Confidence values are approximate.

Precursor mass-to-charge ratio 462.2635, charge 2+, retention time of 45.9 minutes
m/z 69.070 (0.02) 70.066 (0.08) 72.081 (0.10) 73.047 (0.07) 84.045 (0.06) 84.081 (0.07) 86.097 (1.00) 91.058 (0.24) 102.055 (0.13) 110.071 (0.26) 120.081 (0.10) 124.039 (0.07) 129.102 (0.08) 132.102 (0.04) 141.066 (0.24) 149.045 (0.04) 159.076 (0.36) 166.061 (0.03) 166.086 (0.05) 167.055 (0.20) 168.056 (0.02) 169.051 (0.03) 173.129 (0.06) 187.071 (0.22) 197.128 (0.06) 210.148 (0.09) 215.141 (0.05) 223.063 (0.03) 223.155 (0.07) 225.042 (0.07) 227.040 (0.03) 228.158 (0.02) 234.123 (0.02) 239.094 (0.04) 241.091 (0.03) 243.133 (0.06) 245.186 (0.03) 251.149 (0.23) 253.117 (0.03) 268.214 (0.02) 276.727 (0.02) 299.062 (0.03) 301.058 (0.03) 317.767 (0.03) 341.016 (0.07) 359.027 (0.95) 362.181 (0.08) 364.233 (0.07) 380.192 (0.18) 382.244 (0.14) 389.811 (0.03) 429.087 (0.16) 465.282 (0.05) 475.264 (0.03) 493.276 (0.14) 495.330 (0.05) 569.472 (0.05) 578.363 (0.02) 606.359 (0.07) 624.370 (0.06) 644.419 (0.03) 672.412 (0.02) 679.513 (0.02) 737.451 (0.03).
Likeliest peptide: GEIEIHLL (firm)
Chemical formula: C42H70N10O13 | Precursor error: +0.1 ppm | Share of listed intensity explained: 43% | Backbone bonds with an ion: 6 of 7 | Order not shown by the fragments: G1-E2
Marked peaks: 132.102 -> y1; 245.186 -> y2; 382.244 -> y3; 495.330 -> y4; 624.370 -> y5; 737.451 -> y6; 187.071 -> b2; 364.233 -> y3-H2O; 606.359 -> y5-H2O; 159.076 -> a2; 362.181 -> EIH-H2O internal; 380.192 -> EIH internal; 493.276 -> IEIH internal; 84.045 -> imm. E-H2O; 86.097 -> imm. L/I; 102.055 -> imm. E; 110.071 -> imm. H

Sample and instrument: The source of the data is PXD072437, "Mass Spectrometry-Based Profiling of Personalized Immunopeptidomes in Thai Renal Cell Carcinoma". The origin of the sample is Homo sapiens. Recorded for this sample: material: kidney tumour tissue; clinical group: renal cell carcinoma; extract: HLA class I immunopeptides (W6/32 immunoprecipitation); fraction: 7. Undigested sample; no protease applied. Instrument | Q Exactive HF.